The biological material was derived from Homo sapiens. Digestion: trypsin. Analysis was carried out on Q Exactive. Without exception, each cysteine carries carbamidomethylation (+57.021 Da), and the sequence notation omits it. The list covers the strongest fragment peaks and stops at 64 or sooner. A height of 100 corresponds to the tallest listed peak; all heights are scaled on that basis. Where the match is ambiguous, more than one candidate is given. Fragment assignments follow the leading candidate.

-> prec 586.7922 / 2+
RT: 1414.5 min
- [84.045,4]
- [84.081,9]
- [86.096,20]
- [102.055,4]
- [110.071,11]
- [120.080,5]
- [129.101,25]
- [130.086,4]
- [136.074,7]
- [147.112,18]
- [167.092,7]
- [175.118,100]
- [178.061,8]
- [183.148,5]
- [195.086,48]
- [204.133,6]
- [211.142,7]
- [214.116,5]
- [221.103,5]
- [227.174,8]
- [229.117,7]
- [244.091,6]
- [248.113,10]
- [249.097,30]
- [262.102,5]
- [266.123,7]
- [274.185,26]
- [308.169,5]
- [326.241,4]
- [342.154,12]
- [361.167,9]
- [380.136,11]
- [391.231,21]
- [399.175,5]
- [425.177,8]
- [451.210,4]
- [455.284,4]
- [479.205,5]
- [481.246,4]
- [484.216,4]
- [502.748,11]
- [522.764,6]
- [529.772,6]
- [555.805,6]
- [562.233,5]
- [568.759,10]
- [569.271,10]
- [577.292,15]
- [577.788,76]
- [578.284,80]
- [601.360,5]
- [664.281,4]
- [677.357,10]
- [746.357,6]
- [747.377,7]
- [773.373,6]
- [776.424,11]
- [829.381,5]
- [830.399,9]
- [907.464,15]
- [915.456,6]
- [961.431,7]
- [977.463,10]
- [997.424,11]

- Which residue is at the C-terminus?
  Lysine, symbol K.

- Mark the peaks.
  y1 (147.112); y3 (391.231); y6 (677.357); y7 (776.424); y8 (907.464); y9++ (522.764); b2 (266.123); y1-H2O (129.101); y1-NH3 (130.086); b2-H2O (248.113); b2-NH3 (249.097); b3-NH3 (380.136); b4-NH3 (479.205); b6-NH3 (664.281); precursor-H2O++ (577.788); precursor-NH3++ (578.284); imm. Q-NH3 (84.045); imm. K-NH3 (84.081); imm. H (110.071); imm. F (120.080)

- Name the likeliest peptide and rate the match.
  QHMVNATPFK [0.99]

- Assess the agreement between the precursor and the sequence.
  The calculated m/z equals 586.7977; accordingly, the error equals -9.3 ppm.

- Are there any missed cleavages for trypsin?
  No missed cleavages.

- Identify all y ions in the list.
  y1, y3, y6, y7, y8 and y9.

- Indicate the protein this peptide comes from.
  Interferon-stimulated 20 kDa exonuclease-like 2 (ISG20L2, Q9H9L3), residues 235 to 244.